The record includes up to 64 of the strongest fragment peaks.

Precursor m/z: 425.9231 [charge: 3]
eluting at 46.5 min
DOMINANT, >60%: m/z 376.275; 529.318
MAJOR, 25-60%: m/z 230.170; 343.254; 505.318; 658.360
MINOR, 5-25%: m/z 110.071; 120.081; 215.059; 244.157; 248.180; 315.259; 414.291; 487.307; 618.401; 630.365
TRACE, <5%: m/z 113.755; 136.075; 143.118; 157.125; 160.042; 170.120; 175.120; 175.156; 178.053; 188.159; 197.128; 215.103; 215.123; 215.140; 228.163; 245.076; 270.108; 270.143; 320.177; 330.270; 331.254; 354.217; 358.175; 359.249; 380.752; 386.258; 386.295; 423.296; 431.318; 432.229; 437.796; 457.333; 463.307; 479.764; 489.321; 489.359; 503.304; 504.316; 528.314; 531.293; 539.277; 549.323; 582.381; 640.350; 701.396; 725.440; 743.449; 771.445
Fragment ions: b3 529.32, y1 376.28, y2 505.32, b4 658.36, intact tag 230.17, b1 343.25, a4 630.37, y2-H2O 487.31, b2 414.29, a1 315.26, y2-H2O^2+ 244.16, y3 618.40, b5 771.45, b4-H2O 640.35, a5 743.45, a2 386.30, y1-NH3 359.25, internal DE 245.08
Putative peptide: [+229.1629]-IADELEK[+229.1629] (prob. 0.98)
Formula: C51[13C]8H100N10[15N]2O18; Share of listed intensity explained: 81%; Precursor neutral mass: 1274.747 Da; Order not shown by the fragments: none

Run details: The protease used was trypsin.